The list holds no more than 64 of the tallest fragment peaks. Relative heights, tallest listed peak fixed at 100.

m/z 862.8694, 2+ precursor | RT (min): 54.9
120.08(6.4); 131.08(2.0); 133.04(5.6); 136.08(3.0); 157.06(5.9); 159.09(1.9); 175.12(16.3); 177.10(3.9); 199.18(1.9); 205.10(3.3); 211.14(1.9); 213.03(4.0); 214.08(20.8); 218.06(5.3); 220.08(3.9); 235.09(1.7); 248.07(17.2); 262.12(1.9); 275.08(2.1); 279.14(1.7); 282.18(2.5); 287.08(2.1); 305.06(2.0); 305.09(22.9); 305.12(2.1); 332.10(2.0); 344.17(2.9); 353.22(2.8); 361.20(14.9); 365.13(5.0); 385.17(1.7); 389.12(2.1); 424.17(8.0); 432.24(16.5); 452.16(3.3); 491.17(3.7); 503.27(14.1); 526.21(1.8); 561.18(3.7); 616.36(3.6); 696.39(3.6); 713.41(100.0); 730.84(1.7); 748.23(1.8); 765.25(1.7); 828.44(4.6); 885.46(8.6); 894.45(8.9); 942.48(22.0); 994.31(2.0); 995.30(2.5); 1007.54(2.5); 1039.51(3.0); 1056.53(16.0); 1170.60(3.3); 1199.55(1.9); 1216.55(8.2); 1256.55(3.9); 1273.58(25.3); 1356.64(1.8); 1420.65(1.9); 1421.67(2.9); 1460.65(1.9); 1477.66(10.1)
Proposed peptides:
1. SC[+57.0215]GFGC[+57.0215]NGGDPLAAWR (0.99)
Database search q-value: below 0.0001; Residues the ladder does not order: S1-C2
Identified fragments:
- y6, 713.41
- y12, 1273.58
- b3, 305.09
- y9, 942.48
- b2, 248.07
- y3, 432.24
- y1, 175.12
- y10, 1056.53
- y2, 361.20
- y4, 503.27
- y14, 1477.66
- y8, 885.46
- y11, 1216.55
- a4, 424.17
- imm. F, 120.08
- imm. C(cam), 133.04
- internal C[+57.0215]G, 218.06
- internal C[+57.0215]GF, 365.13
- y7, 828.44
- internal GF-CO, 177.10
- y12-NH3, 1256.55
- a2, 220.08
- b5-H2O, 491.17
- y5, 616.36
- y6-NH3, 696.39
- b4, 452.16
- internal GF, 205.10
- y10-NH3, 1039.51
- y2-NH3, 344.17
- internal PLAA, 353.22
- internal PLA, 282.18
- b10-NH3, 995.30
- internal GC[+57.0215]NG, 389.12
- b3-H2O, 287.08
- internal C[+57.0215]N, 275.08
- internal GC[+57.0215]N, 332.10
- b10-H2O, 994.31
- y14-NH3, 1460.65
- internal GFG, 262.12
- y13, 1420.65
- imm. W, 159.09
- internal PL, 211.14
- b7-H2O, 765.25

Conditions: Digest: trypsin. Fragmentation = HCD.